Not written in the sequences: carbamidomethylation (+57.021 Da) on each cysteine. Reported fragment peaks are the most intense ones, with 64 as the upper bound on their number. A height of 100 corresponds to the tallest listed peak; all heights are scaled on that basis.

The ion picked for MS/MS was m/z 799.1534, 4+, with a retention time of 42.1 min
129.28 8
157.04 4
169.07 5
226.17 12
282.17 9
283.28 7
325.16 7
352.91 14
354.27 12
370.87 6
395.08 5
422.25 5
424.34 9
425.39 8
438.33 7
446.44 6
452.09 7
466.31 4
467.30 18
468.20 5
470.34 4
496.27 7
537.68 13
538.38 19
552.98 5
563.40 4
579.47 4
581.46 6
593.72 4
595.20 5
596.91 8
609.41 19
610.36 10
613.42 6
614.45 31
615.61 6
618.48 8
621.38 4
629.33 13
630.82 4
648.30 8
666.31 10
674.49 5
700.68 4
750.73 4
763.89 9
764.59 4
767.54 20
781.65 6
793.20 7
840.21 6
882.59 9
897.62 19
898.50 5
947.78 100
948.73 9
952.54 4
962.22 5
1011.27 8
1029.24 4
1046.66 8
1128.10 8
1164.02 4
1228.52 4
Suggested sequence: GAPKPVASCAYAVKDCRPGPNGEPPEVLTR
Assignment confidence: probable
Elemental formula: C137H221N41O43S2 | Intensity explained: 29% | Bonds covered: 8 of 29 | Observed mass: 3192.584 Da
Assigned peaks: 129.28 is b2 | 226.17 is b3 | 354.27 is b4 | 621.38 is b7 | 840.21 is y15^2+ | 897.62 is y16^2+ | 947.78 is y26^3+ | 1011.27 is y18^2+ | 1046.66 is y19^2+

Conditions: Source species: Methylorubrum extorquens PA1. Recorded for this sample: strain: PA1; material: bacterial cells. Enzyme: trypsin. Instrument: Orbitrap Fusion (fragmentation by HCD). MS2 resolution: low (0.5 m/z tolerance).